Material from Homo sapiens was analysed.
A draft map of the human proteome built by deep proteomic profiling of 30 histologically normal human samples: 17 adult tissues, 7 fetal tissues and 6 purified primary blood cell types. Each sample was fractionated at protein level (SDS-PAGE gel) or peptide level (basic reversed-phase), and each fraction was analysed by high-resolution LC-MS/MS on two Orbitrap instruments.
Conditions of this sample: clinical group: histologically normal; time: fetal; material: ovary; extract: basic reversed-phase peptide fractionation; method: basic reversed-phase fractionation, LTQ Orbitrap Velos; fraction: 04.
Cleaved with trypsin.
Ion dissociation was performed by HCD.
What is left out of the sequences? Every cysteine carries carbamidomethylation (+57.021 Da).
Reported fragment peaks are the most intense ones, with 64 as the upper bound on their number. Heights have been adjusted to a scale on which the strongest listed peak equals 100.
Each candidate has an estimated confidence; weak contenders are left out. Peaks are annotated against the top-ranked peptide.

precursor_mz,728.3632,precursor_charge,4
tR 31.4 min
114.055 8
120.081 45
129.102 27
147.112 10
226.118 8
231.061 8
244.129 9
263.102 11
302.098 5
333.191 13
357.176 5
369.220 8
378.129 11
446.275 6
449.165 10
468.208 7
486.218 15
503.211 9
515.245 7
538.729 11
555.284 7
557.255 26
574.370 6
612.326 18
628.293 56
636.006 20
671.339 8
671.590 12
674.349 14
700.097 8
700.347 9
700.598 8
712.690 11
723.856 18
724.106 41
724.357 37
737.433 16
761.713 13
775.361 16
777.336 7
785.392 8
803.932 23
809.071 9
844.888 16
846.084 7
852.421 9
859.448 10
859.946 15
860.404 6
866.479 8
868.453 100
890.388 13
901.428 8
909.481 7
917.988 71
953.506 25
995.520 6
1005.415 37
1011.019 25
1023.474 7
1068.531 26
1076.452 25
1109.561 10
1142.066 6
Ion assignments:
  147.11 y1
  333.19 y2
  446.28 y3
  574.37 y4
  737.43 y5
  369.22 y5 2+
  866.48 y6
  995.52 y7
  1109.56 y8
  555.28 y8 2+
  803.93 y12 2+
  868.45 y13 2+
  917.99 y14 2+
  612.33 y14 3+
  953.51 y15 2+
  636.01 y15 3+
  1011.02 y16 2+
  674.35 y16 3+
  1068.53 y17 2+
  712.69 y17 3+
  1142.07 y18 2+
  761.71 y18 3+
  785.39 y19 3+
  809.07 y20 3+
  671.34 y22 4+
  700.10 y23 4+
  114.06 b1
  357.18 b3
  486.22 b4
  557.26 b5
  628.29 b6
  775.36 b7
  890.39 b8
  1005.42 b9
  503.21 b9 2+
  1076.45 b10
  538.73 b10 2+
  844.89 b15 2+
  901.43 b16 2+
  129.10 y1-H2O
  859.45 y13-H2O 2+
  859.95 y13-NH3 2+
  909.48 y14-NH3 2+
  468.21 b4-H2O
  723.86 precursor-H2O 4+
  724.11 precursor-NH3 4+
  231.06 DD internal
  244.13 DK internal
  263.10 FD internal
  302.10 DDA internal
  378.13 FDD internal
  449.17 AFDD internal
  120.08 imm(F)
  671.59 y22 4+ isotope
  700.35 y23 4+ isotope
  700.60 y23 4+ 2nd isotope
  724.36 precursor-NH3 4+ isotope
Ranked matches:
- [+42.0106]-ADKEAAFDDAVEERVINEEYKIWK - 99%
Elemental formula: C130H196N32O44
Calculated mass: 2909.4083 Da
Mass error: +5.3 ppm
Backbone bonds with an ion: 21 of 23
Protein: Histone-binding protein RBBP4 (RBBP4, Q09028)
Protein's organism: Homo sapiens
Stretches of unproven order: E13-V15